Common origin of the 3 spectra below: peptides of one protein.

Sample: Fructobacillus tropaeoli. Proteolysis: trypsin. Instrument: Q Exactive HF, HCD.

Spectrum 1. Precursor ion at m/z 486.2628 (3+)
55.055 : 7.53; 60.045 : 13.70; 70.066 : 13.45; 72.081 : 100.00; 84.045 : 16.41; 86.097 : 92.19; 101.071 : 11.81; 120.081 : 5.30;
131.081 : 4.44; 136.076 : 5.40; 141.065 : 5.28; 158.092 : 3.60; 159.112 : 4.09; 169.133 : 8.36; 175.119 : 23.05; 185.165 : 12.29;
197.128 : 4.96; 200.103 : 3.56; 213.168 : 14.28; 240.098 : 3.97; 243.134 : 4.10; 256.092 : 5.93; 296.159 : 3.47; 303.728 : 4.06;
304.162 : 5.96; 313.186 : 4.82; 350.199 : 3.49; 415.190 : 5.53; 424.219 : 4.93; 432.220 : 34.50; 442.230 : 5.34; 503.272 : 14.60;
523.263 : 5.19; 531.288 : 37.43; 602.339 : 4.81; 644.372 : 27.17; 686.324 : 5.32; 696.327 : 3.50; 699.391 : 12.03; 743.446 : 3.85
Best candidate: QALEQGSVLVQER
Estimated confidence: 99%
Close rivals: none close
Interpreted peaks:
  60.045 S immonium
  72.081 V immonium
  84.045 E-H2O immonium
  86.097 L/I immonium
  101.071 a1
  158.092 y1-NH3
  175.119 y1
  200.103 b2
  243.134 int(LE)
  296.159 b3-NH3
  304.162 y2
  313.186 b3
  415.190 y3-NH3
  424.219 b4-H2O
  432.220 y3
  442.230 b4
  531.288 y4
  644.372 y5
  696.327 b7-H2O
  743.446 y6

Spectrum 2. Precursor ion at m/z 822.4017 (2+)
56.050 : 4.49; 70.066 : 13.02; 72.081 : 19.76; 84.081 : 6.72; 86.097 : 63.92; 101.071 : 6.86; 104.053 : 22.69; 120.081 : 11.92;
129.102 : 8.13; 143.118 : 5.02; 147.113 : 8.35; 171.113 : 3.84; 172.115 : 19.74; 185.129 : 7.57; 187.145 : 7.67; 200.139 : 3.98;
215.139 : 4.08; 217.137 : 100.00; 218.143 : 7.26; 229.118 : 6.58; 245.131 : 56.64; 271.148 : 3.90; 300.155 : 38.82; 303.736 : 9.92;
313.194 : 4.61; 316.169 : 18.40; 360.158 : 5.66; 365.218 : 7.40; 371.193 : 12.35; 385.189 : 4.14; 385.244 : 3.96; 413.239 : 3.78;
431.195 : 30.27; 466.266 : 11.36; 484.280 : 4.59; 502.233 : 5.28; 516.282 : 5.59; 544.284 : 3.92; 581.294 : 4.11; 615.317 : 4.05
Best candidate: MLADLAVSDFDTFAK
Estimated confidence: 99%
Close rivals: none close
Interpreted peaks:
  72.081 V immonium
  84.081 K-NH3 immonium
  86.097 L/I immonium
  104.053 M immonium
  120.081 F immonium
  129.102 y1-H2O
  143.118 int(AV-CO)
  147.113 y1
  171.113 int(AV)
  185.129 int(LA)
  200.139 y2-H2O
  217.137 a2
  229.118 int(DL)
  245.131 b2
  300.155 int(LAD)
  316.169 b3
  365.218 y3
  371.193 int(ADLA)
  413.239 int(LADL)
  431.195 b4
  466.266 y4
  516.282 a5
  544.284 b5
  581.294 y5
  615.317 b6

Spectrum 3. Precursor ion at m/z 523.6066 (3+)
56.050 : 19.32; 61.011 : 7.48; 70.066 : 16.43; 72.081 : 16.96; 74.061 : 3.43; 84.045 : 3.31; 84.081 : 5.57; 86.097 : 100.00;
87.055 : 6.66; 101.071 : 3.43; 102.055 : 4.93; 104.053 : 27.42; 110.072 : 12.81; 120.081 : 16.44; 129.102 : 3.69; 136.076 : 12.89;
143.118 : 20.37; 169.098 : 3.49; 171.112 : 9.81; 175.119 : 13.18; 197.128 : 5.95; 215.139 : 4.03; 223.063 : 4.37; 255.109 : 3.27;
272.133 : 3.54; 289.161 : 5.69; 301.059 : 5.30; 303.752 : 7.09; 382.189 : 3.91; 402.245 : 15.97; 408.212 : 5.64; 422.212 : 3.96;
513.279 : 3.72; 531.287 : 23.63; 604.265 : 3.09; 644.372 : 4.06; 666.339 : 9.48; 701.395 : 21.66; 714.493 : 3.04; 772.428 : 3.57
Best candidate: LMHGLNMAGIELNR
Estimated confidence: 99%
Close rivals: none close
Interpreted peaks:
  84.045 E-H2O immonium
  86.097 L/I immonium
  87.055 N immonium
  102.055 E immonium
  104.053 M immonium
  110.072 H immonium
  143.118 int(GL-CO)
  171.112 int(GL)
  175.119 y1
  272.133 y2-NH3
  289.161 y2
  382.189 b3
  402.245 y3
  422.212 int(HGLN)
  513.279 y4-H2O
  531.287 y4
  644.372 y5
  666.339 b6
  701.395 y6
  772.428 y7

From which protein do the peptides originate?
Large ribosomal subunit protein bL20 (rplT, A0A3F3H048).

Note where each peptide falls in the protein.
LMHGLNMAGIELNR (78-91), MLADLAVSDFDTFAK (93-107), QALEQGSVLVQER (114-126).

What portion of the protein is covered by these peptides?
Coverage by residue: 42 of 139 (30%).